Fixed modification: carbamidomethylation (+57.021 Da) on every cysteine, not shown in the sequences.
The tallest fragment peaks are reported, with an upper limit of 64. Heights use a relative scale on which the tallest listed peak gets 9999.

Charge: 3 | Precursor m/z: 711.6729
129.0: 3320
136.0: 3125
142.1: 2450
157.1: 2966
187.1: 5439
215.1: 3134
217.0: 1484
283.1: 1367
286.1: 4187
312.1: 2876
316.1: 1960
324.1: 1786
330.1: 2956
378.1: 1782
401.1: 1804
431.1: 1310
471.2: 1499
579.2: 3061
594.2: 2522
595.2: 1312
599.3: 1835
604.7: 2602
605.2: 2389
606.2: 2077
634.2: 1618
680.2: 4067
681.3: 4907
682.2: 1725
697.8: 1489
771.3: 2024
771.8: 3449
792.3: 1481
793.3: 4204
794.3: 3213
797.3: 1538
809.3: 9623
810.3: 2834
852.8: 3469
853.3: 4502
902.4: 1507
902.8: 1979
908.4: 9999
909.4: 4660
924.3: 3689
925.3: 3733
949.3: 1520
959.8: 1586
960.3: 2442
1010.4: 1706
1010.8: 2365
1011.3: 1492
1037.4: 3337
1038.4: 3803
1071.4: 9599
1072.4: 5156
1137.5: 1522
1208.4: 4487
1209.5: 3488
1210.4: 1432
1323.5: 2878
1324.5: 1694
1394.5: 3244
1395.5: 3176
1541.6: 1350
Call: ITDVYFADHYVQSYQQR
Assignment confidence: 99%
PTMs: none | Theoretical neutral mass: 2131.9963 Da | Share of listed intensity explained: 63% | Bonds covered: 14 of 16 | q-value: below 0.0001 | Observed mass: 2131.997 Da | Stretches of unproven order: Q15-R17
Marked peaks: [(431.1, "y3"), (594.2, "y4"), (681.3, "y5"), (809.3, "y6"), (908.4, "y7"), (1071.4, "y8"), (1208.4, "y9"), (605.2, "y9++"), (1323.5, "y10"), (1394.5, "y11"), (697.8, "y11++"), (1541.6, "y12"), (771.8, "y12++"), (853.3, "y13++"), (902.8, "y14++"), (960.3, "y15++"), (1010.8, "y16++"), (215.1, "b2"), (330.1, "b3"), (925.3, "b8"), (157.1, "y1-H2O"), (286.1, "y2-NH3"), (312.1, "b3-H2O"), (792.3, "b7-H2O"), (187.1, "a2"), (401.1, "a4"), (136.0, "Y immonium"), (595.2, "y4 isotope"), (682.2, "y5 isotope"), (909.4, "y7 isotope"), (1072.4, "y8 isotope"), (1209.5, "y9 isotope"), (1395.5, "y11 isotope")]

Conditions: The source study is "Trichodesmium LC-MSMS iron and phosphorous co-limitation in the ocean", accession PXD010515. The sample under study is from Trichodesmium erythraeum IMS101. The sample: strain: IMS101. Digestion: trypsin. Acquisition was done on Orbitrap Fusion. Fragments were measured at unit resolution, so match them within 0.5 m/z.